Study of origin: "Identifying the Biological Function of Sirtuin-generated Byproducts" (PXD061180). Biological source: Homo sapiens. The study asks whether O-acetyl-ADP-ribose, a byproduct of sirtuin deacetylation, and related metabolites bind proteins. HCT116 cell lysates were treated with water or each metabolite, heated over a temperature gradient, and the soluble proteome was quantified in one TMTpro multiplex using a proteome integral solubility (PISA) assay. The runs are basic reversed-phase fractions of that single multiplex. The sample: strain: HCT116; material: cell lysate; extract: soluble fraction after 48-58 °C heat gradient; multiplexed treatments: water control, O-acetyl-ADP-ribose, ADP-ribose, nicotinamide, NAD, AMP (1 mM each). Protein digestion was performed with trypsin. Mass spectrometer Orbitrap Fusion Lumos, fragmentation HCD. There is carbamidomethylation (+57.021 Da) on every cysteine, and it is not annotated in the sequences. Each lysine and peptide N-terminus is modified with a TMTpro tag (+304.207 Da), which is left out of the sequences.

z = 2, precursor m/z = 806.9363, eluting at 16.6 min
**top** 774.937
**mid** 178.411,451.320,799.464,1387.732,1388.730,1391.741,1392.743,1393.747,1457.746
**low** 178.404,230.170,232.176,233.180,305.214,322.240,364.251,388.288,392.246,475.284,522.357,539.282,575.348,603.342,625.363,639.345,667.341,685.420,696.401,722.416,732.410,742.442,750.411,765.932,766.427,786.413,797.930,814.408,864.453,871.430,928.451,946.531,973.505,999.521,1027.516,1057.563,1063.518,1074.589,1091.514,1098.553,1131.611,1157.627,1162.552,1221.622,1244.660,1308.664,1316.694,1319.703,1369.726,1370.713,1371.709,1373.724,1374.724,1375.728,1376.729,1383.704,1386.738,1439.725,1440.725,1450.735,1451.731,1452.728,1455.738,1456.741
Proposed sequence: SM(+15.99)QFGGYAK
ID confidence: almost certain
PTMs: oxidation on M2; Calculated monoisotopic mass: 1611.8576 Da; Mass error: +0.3 ppm; Matched intensity: 50%; Backbone bonds with an ion: 8 of 8; Protein match: Heme-binding protein 1 (HEBP1, Q9NRV9); Observed mass: 1611.858 Da; Order taken from the database: none
Labelled peaks: 451.320 (y1) | 522.357 (y2) | 685.420 (y3) | 742.442 (y4) | 799.464 (y5) | 946.531 (y6) | 1074.589 (y7) | 1221.622 (y8) | 392.246 (b1) | 539.282 (b2) | 667.341 (b3) | 814.408 (b4) | 871.430 (b5) | 928.451 (b6) | 1091.514 (b7) | 1162.552 (b8) | 1057.563 (y7-NH3) | 1157.627 (y8-CH4SO) | 475.284 (b2-CH4SO) | 603.342 (b3-CH4SO) | 750.411 (b4-CH4SO) | 864.453 (b6-CH4SO) | 1027.516 (b7-CH4SO) | 1098.553 (b8-CH4SO) | 364.251 (a1) | 639.345 (a3) | 786.413 (a4) | 1063.518 (a7) | 774.937 (precursor-CH4SO++) | 797.930 (precursor-H2O++) | 305.214 (cleaved tag)